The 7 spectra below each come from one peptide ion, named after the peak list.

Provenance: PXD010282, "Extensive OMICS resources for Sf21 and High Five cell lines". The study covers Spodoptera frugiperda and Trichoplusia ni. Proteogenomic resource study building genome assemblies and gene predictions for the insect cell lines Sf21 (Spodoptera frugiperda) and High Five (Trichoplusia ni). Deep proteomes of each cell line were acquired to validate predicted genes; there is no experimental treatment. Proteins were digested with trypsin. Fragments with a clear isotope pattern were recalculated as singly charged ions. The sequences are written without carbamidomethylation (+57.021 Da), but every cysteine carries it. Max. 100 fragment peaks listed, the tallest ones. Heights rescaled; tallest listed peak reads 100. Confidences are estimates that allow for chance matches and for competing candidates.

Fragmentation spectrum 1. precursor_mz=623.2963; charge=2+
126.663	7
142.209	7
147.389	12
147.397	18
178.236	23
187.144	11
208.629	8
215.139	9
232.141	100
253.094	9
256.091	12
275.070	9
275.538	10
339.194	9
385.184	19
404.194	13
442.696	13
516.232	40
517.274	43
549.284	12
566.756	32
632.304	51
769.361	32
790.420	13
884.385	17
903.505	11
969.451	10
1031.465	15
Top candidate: LTFDHDIGDGR - 0.99
Mods: none
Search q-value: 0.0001
From protein: Ankyrin repeat and LEM domain-containing protein 2-like (LOC113499885, A0A7E5W6Y9)
Protein positions: 643-653
Fragment ions: 232.141: y2+ +GR | 404.194: y4+ +GD | 517.274: y5+ +I | 632.304: y6+ +D | 769.361: y7+ +H | 385.184: y7++ | 884.385: y8+ +D | 442.696: y8++ | 1031.465: y9+ +F | 516.232: y9++ | 566.756: y10++ +T | 215.139: b2+ +LT | 187.144: a2+ | 253.094: internal-DH

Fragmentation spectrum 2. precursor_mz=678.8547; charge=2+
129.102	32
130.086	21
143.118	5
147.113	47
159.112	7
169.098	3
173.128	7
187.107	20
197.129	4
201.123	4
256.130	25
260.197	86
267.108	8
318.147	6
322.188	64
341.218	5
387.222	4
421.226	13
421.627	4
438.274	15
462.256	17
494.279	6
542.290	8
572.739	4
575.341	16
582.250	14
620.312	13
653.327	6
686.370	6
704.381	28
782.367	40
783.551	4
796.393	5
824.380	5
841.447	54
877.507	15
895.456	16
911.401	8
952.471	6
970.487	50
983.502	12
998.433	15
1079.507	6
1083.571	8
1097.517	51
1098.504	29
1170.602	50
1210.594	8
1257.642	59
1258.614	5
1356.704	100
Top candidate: VSSLEHEISDLK - 0.99
Mods: none
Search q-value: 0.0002
From protein: Chromosome-associated kinesin KIF4 isoform X1 (LOC113498753, A0A7E5W251)
Protein positions: 606-617
Fragment ions: 147.113: y1+ +K | 260.197: y2+ +L | 462.256: y4+ +SD | 575.341: y5+ +I | 704.381: y6+ +E | 841.447: y7+ +H | 421.226: y7++ | 970.487: y8+ +E | 1083.571: y9+ +L | 542.290: y9++ | 1170.602: y10+ +S | 1257.642: y11+ +S | 187.107: b2+ +VS | 387.222: b4+ +SL | 653.327: b6+ +EH | 782.367: b7+ +E | 895.456: b8+ +I | 1097.517: b10+ +SD | 1210.594: b11+ +L | 129.102: y1-H2O+ | 130.086: y1-NH3+ | 686.370: y6-H2O+ | 952.471: y8-H2O+ | 620.312: y11-H2O++ | 169.098: b2-H2O+ | 256.130: b3-H2O+ | 1079.507: b10-H2O+ | 159.112: a2+ | 1356.704: parent+ | 173.128: internal-SL-CO | 201.123: internal-SL | 267.108: internal-EH

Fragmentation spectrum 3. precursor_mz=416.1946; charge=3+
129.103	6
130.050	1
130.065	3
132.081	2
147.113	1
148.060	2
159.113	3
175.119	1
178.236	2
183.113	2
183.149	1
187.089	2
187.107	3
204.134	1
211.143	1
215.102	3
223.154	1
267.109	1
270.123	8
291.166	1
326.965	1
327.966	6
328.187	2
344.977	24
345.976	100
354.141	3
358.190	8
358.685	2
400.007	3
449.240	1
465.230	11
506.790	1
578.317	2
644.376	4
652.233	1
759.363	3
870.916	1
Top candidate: EWSEHISSSGK - 0.90
Mods: none
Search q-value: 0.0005
Fragment ions: 147.113: y1+ +K | 204.134: y2+ +G | 291.166: y3+ +S | 465.230: y5+ +SS | 578.317: y6+ +I | 358.190: y7++ +H | 129.103: y1-H2O+ | 187.107: y2-NH3+

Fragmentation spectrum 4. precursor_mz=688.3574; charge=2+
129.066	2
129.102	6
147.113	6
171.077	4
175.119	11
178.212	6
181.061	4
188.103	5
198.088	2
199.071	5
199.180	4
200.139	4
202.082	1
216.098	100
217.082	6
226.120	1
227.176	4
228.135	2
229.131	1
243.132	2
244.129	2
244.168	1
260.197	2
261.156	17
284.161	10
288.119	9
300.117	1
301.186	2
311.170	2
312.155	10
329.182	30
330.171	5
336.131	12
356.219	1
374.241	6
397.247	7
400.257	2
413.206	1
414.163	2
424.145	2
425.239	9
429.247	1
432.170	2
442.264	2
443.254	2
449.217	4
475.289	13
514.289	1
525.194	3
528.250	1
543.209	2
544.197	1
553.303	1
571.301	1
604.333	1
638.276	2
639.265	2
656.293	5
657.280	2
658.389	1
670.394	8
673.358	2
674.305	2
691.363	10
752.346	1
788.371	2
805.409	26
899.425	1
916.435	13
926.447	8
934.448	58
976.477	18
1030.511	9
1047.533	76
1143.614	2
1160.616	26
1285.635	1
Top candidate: TNILENSETINK - 0.99
Mods: none
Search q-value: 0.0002
Fragment ions: 147.113: y1+ +K | 261.156: y2+ +N | 374.241: y3+ +I | 475.289: y4+ +T | 604.333: y5+ +E | 691.363: y6+ +S | 805.409: y7+ +N | 934.448: y8+ +E | 1047.533: y9+ +L | 1160.616: y10+ +I | 216.098: b2+ +TN | 329.182: b3+ +I | 442.264: b4+ +L | 129.102: y1-H2O+ | 244.129: y2-NH3+ | 673.358: y6-H2O+ | 916.435: y8-H2O+ | 1030.511: y9-NH3+ | 198.088: b2-H2O+ | 199.071: b2-NH3+ | 311.170: b3-H2O+ | 312.155: b3-NH3+ | 425.239: b4-NH3+ | 553.303: b5-H2O+ | 188.103: a2+ | 301.186: a3+ | 199.180: internal-IL-CO | 200.139: internal-NI-CO | 202.082: internal-NS | 217.082: internal-SE | 227.176: internal-IL | 228.135: internal-NI | 243.132: internal-LE | 356.219: internal-ILE | 432.170: internal-NSET

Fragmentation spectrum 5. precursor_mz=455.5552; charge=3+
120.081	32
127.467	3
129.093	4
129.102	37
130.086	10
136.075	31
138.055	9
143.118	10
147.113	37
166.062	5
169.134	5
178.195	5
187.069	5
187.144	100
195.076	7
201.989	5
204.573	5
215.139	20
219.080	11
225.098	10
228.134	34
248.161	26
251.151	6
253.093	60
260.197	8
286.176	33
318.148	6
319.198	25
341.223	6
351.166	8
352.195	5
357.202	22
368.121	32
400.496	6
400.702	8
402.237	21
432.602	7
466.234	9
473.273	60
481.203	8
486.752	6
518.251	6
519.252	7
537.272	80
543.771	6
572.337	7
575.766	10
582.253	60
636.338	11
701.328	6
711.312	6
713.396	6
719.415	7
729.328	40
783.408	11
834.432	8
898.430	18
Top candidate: TLDHDFVAM[+15.9949]ATK - 0.99
Mods: oxidation on M9
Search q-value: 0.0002
From protein: Beta-galactosidase (LOC113504558, A0A7E5WQU6)
Protein positions: 1920-1931
Fragment ions: 147.113: y1+ +K | 248.161: y2+ +T | 319.198: y3+ +A | 466.234: y4+ +M[+15.9949] | 537.272: y5+ +A | 636.338: y6+ +V | 783.408: y7+ +F | 898.430: y8+ +D | 518.251: y9++ +H | 575.766: y10++ +D | 215.139: b2+ +TL | 582.253: b5+ +DHD | 729.328: b6+ +F | 129.102: y1-H2O+ | 130.086: y1-NH3+ | 402.237: y4-CH4SO+ | 473.273: y5-CH4SO+ | 572.337: y6-CH4SO+ | 834.432: y8-CH4SO+ | 711.312: b6-H2O+ | 187.144: a2+ | 701.328: a6+ | 219.080: internal-AM[+15.9949] | 225.098: internal-DH-CO | 253.093: internal-DH | 318.148: internal-VAM[+15.9949] | 368.121: internal-DHD | 481.203: internal-LDHD | 120.081: imm F

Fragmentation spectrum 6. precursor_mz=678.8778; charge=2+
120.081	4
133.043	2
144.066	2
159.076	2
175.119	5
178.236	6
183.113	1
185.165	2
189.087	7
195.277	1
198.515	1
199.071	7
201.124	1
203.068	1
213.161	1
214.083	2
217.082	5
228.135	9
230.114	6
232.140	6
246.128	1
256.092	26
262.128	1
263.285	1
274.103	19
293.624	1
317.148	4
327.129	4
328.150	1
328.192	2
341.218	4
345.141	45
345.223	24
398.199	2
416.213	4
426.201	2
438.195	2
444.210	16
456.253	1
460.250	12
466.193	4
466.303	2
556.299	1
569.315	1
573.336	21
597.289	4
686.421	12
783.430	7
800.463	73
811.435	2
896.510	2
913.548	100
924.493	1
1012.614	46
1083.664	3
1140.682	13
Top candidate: DTGAVINILDIGR - 0.99
Mods: none
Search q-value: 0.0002
Fragment ions: 175.119: y1+ +R | 232.140: y2+ +G | 345.223: y3+ +I | 460.250: y4+ +D | 573.336: y5+ +L | 686.421: y6+ +I | 800.463: y7+ +N | 913.548: y8+ +I | 1012.614: y9+ +V | 1140.682: y11+ +GA | 217.082: b2+ +DT | 274.103: b3+ +G | 345.141: b4+ +A | 444.210: b5+ +V | 783.430: y7-NH3+ | 199.071: b2-H2O+ | 256.092: b3-H2O+ | 327.129: b4-H2O+ | 426.201: b5-H2O+ | 189.087: a2+ | 317.148: a4+ | 416.213: a5+ | 159.076: internal-TG | 185.165: internal-VI-CO | 213.161: internal-VI | 228.135: internal-IN | 230.114: internal-TGA | 341.218: internal-INI

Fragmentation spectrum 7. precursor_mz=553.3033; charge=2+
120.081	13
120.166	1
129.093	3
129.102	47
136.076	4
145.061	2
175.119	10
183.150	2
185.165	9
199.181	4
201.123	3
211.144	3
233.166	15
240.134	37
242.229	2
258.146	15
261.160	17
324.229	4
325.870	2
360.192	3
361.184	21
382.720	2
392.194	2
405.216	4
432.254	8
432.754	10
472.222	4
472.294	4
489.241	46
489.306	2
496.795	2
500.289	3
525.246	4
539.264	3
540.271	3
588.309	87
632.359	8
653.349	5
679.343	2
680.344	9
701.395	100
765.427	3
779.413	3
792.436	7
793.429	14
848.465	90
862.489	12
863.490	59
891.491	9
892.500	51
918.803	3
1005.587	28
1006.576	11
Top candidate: GSLFLVQGER - 0.99
Mods: none
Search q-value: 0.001
Fragment ions: 175.119: y1+ +R | 361.184: y3+ +GE | 489.241: y4+ +Q | 588.309: y5+ +V | 701.395: y6+ +L | 848.465: y7+ +F | 145.061: b2+ +GS | 258.146: b3+ +L | 405.216: b4+ +F | 472.222: y4-NH3+ | 240.134: b3-H2O+ | 500.289: b5-H2O+ | 201.123: internal-SL | 233.166: internal-LF-CO | 261.160: internal-LF | 120.081: imm F